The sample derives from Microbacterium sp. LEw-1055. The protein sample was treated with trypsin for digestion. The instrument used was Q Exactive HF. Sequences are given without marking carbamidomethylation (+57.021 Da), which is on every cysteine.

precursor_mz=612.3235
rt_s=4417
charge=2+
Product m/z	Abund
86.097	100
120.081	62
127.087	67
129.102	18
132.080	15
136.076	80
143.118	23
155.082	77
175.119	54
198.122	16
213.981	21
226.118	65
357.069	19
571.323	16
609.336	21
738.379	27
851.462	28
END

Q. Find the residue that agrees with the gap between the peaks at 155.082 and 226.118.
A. Subtraction gives 71.036, which matches the residue mass of alanine (A) (71.037).

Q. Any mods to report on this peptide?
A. No modification to report.

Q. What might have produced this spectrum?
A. GPAFIEAVTYR (near certain, 99%)

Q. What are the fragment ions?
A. 86.097: imm L/I, 136.076: imm Y, 155.082: b2, 127.087: a2, 226.118: b3, 120.081: imm F, 175.119: y1, 851.462: y7, 738.379: y6, 609.336: y5, 198.122: a3